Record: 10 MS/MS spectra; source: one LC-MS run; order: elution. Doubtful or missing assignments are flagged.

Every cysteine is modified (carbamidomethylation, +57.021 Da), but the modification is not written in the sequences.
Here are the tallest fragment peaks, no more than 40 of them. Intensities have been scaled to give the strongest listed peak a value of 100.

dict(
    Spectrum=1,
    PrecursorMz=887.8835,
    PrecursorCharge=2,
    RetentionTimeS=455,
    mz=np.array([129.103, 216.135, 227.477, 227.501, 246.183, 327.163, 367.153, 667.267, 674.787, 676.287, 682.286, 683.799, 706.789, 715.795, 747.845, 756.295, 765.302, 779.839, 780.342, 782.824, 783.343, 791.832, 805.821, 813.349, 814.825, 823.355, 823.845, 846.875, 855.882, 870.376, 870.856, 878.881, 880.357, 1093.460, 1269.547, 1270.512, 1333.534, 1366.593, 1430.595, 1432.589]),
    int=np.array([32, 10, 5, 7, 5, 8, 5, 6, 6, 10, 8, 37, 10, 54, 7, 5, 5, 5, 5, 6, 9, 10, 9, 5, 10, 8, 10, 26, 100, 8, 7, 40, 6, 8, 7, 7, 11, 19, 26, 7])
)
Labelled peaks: y1-H2O at 129.103 | internal-SK at 216.135 | y2 at 246.183 | b3-H2O at 327.163 | y11 2+ at 667.267 | b6 at 676.287 | y5 at 682.286 | y12-CH4SO 2+ at 683.799 | y12-H2O 2+ at 706.789 | y12 2+ at 715.795 | y13-CH4SO 2+ at 747.845 | b13-H2O 2+ at 756.295 | b13 2+ at 765.302 | y13 2+ at 779.839 | y13 2+ M+1 at 780.342 | b14-H2O 2+ at 805.821 | b14 2+ at 814.825 | y14 2+ at 823.355 | p-CH4SO 2+ at 855.882 | p-H2O 2+ at 878.881 | b10 at 1093.460 | y11 at 1333.534 | y12 at 1430.595
Plausible peptides:
* ESKPPDSSKDECM(+15.99)VK + a sodium ion in place of a proton (+21.982 Da) (site open), good

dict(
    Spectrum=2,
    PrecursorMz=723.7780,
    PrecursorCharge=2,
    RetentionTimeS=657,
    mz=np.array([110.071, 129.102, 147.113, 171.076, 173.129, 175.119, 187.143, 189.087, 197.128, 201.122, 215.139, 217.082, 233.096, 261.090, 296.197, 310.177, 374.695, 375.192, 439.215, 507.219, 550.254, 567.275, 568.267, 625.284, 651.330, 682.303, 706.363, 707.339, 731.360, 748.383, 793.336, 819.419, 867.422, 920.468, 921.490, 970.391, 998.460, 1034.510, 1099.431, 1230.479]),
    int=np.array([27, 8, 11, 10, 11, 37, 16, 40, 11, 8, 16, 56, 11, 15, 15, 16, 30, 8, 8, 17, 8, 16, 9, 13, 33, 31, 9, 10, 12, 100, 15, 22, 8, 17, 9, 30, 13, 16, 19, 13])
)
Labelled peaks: y1-H2O at 129.102 | y1 at 147.113 | a2 at 189.087 | b2 at 217.082 | y2 at 310.177 | y3 at 439.215 | y4-NH3 at 550.254 | y4 at 567.275 | y5 at 682.303 | y6-NH3 at 793.336 | y7 at 970.391 | y8 at 1099.431 | y9 at 1230.479
Plausible peptides:
* SEMECQN(+0.98)QEYK, good
* SEMECQNQ(+0.98)EYK, speculative
Too few site-determining ions to place the modification firmly.
Formula: C57H87N15O25S2

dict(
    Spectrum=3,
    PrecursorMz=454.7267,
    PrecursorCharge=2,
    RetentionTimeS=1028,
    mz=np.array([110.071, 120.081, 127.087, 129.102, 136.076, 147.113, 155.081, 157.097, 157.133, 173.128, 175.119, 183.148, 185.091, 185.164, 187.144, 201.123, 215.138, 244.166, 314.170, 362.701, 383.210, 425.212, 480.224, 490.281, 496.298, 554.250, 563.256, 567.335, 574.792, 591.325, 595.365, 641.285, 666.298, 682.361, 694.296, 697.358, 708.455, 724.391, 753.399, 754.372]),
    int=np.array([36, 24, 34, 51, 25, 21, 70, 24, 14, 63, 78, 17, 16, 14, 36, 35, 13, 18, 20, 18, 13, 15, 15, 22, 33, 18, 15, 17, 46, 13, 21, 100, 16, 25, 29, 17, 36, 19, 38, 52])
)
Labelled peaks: a2 at 127.087 | Imm-Y at 136.076 | b2 at 155.081 | y1 at 175.119 | y3 at 425.212 | y4 at 554.250 | y5 at 641.285 | y6 at 754.372
Plausible peptides:
* GPLSESYR, firm
Formula: C39H61N11O14
Peptide ends: one end was not made by the enzyme

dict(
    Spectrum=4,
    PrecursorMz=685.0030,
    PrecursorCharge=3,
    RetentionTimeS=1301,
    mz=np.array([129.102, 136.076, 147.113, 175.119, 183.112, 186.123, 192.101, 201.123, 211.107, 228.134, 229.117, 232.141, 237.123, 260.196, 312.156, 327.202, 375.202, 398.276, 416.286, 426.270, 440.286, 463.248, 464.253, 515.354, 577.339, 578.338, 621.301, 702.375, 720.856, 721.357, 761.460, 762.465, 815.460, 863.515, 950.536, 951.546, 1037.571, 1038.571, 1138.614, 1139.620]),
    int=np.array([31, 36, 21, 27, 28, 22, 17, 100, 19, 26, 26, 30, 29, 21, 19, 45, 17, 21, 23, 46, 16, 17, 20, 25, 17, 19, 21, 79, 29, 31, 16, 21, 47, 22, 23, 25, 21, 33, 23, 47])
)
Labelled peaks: y1-H2O at 129.102 | Imm-Y at 136.076 | y1 at 147.113 | a2 at 237.123 | y5 at 621.301 | y13 2+ at 720.856 | y13 2+ M+1 at 721.357
Plausible peptides:
* YTYGKPMQGVAHVSVCQK, tentative

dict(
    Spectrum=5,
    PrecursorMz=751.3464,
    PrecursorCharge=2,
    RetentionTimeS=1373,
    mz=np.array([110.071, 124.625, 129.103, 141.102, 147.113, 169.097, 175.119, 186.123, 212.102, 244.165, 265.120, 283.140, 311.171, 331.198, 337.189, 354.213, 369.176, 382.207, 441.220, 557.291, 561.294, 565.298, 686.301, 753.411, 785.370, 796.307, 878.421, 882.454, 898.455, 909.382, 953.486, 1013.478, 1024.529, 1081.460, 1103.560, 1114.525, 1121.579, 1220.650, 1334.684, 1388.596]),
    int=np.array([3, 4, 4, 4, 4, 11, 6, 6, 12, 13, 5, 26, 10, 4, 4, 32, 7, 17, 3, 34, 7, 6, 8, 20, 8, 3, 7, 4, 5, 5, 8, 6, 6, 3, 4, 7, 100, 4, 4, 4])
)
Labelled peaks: Imm-H at 110.071 | y1 at 175.119 | y3 at 441.220 | y5 at 686.301 | y6 at 785.370 | y7 at 898.455 | y8 at 1013.478 | y9 at 1114.525 | y12 at 1388.596
Plausible peptides:
* IGGCTDLVNMHER, good
Formula: C60H100N20O21S2
Peptide ends: one end was not made by the enzyme

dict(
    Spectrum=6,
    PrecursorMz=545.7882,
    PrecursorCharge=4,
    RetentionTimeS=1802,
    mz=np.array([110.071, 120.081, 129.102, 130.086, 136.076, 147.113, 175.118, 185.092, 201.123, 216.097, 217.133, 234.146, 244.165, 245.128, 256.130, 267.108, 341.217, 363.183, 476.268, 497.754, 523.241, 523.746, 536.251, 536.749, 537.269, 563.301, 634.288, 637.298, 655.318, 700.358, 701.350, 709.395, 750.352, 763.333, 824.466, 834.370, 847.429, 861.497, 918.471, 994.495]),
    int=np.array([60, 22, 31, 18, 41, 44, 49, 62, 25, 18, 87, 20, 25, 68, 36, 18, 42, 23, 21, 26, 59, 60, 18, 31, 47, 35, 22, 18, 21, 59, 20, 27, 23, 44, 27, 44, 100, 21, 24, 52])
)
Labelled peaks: Imm-H at 110.071 | Imm-F at 120.081 | y1-H2O at 129.102 | y1-NH3 at 130.086 | y1 at 147.113 | y2 at 234.146 | b9-NH3 2+ at 497.754 | b6-H2O at 655.318 | y8 at 918.471 | b9-NH3 at 994.495
Plausible peptides:
* FVHSTTLPQHLPSQQLMSK with an M+1 precursor, tentative

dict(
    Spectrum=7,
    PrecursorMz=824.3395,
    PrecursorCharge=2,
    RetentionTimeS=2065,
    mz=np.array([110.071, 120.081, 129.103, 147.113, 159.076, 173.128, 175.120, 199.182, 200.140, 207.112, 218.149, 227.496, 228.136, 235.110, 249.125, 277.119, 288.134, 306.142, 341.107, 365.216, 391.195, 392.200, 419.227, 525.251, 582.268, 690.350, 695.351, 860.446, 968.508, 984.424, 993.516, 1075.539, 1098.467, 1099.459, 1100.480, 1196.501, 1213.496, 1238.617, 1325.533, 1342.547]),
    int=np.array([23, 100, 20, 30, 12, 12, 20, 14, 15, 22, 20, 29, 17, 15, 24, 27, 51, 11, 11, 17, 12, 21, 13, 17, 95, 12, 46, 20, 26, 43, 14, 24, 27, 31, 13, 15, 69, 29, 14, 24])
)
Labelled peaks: Imm-F at 120.081 | y1-H2O at 129.103 | y1 at 147.113 | b2 at 159.076 | y2-H2O at 200.140 | y2 at 218.149 | internal-FE-CO at 249.125 | internal-FE at 277.119 | b3-H2O at 288.134 | b3 at 306.142 | y3 at 365.216 | y4 at 525.251 | y5 at 582.268 | y6 at 695.351 | y8 at 984.424 | y9 at 1098.467 | y10 at 1213.496 | y11 at 1342.547
Plausible peptides:
* ASFEN(+0.98)NCEIGCFAK, tentative
* ASFENN(+0.98)CEIGCFAK, tentative
Too few site-determining ions to place the modification firmly.

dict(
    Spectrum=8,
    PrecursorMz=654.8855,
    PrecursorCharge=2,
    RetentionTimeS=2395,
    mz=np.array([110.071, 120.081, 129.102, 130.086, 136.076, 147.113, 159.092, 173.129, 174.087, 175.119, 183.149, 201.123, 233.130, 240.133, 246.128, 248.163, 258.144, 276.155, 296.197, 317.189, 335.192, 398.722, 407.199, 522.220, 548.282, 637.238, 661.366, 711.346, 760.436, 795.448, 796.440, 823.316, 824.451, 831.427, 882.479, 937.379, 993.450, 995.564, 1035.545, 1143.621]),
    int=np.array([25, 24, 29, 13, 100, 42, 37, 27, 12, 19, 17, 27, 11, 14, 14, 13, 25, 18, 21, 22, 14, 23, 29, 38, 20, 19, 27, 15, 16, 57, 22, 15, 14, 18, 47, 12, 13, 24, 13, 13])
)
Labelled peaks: a2 at 173.129 | y1 at 175.119 | b2 at 201.123 | b3-H2O at 296.197 | y8 at 795.448 | y9 at 882.479 | y10 at 995.564
Plausible peptides:
* ISILSPANAPIGR, good
Formula: C58H101N17O17
Peptide ends: one end was not made by the enzyme

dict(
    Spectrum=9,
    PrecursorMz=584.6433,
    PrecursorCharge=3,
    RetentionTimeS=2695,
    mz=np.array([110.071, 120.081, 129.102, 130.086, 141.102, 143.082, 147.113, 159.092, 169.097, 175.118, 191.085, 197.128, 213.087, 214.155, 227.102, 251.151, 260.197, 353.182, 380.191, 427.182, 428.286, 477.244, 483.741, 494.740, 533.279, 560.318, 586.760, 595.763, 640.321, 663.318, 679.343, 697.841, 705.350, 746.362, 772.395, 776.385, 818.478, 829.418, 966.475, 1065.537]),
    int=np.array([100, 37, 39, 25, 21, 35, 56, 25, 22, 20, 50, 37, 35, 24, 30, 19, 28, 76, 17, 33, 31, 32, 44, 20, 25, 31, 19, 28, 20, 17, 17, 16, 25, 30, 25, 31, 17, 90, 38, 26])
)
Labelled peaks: Imm-F at 120.081 | y1-H2O at 129.102 | y1-NH3 at 130.086 | y1 at 147.113 | a2 at 214.155 | y2 at 260.197 | y4 at 428.286 | y9 2+ at 533.279 | y7 at 818.478 | y9 at 1065.537
Plausible peptides:
* QLLANFSCN(+0.98)KFPAIK, good
Formula: C80H126N20O22S

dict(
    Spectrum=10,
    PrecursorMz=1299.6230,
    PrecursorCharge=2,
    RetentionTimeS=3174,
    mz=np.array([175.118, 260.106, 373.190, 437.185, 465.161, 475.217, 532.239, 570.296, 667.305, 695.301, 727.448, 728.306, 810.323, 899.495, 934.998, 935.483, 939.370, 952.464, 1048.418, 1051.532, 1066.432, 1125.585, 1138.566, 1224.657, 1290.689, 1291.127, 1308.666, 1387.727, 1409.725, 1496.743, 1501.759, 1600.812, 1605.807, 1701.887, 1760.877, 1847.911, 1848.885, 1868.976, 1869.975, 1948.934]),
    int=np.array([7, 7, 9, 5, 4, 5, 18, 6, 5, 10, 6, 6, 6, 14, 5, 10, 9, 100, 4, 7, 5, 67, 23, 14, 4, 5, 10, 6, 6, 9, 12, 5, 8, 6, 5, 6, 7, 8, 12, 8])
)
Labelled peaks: y1 at 175.118 | b2 at 260.106 | b3 at 373.190 | internal-CLY at 437.185 | y8 at 899.495 | y10 at 1125.585 | y11 at 1224.657 | y12 at 1387.727 | y13 at 1501.759 | y14 at 1600.812 | y15 at 1760.877 | y16 at 1847.911 | y17 at 1948.934
Plausible peptides:
* VCLYLTSCVNYVPEPENSALLR with an M+1 precursor, fair

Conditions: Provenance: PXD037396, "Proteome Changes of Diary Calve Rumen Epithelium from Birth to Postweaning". The sample was taken from Bos taurus. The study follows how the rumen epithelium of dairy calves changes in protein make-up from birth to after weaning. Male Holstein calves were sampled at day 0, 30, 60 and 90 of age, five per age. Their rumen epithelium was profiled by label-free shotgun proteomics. Sample conditions: strain: Holstein; material: rumen epithelium. Digestion was done with trypsin. Spectra from Q Exactive HF, fragmentation method HCD.